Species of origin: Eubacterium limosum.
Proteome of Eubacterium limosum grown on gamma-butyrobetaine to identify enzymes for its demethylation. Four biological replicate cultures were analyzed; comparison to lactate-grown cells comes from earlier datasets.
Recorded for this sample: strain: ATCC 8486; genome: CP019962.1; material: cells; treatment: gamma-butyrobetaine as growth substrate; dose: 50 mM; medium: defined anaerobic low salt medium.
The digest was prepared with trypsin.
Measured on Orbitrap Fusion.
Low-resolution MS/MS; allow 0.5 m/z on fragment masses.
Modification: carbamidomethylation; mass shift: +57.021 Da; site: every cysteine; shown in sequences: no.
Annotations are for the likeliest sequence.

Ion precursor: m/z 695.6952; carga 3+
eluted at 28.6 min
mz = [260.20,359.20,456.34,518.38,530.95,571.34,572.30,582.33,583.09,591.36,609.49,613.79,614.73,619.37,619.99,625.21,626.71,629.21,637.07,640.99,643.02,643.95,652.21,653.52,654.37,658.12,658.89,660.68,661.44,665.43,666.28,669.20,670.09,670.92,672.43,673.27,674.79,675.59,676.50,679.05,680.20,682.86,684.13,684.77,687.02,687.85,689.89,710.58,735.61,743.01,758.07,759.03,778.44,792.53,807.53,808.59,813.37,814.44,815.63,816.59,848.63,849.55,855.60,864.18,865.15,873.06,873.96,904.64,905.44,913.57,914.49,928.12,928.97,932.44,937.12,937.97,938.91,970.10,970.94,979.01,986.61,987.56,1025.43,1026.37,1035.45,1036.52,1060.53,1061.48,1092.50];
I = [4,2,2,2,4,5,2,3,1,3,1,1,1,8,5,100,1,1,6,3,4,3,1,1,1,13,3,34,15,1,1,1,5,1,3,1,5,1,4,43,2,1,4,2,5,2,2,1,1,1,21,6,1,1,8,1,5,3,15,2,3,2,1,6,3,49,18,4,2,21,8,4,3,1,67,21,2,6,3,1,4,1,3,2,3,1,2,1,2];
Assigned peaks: y(2)+ at 260.20 | b(9)++ at 530.95 | b(5)+ at 571.34 | b(5)+ M+1 at 572.30 | y(9)++ at 591.36 | y(15)-H2O+++ or y(15)-NH3+++ at 619.37 | y(15)+++ at 625.21 | b(11)++ at 637.07 | y(10)++ at 640.99 | y(16)+++ at 658.12 | y(11)++ at 676.50 | y(12)++ at 758.07 | y(6)+ at 813.37 | y(6)+ M+1 at 814.44 | y(13)++ at 815.63 | y(14)++ at 873.06 | b(15)++ at 913.57 | y(15)++ at 937.12 | b(16)++ at 970.10 | y(16)++ at 986.61 | y(8)+ at 1025.43 | y(8)+ M+1 at 1026.37
Peptide call: LVKDDYAVRPDFYNELK (prob. 0.99)
Modified residues: none
Formula: C96H145N23O29
Error: +2.8 ppm
Matched intensity: 56%
Cleavages seen: 12 of 16
Precursor neutral mass: 2084.064 Da
Residues the ladder does not order: P10-D11, F12-E15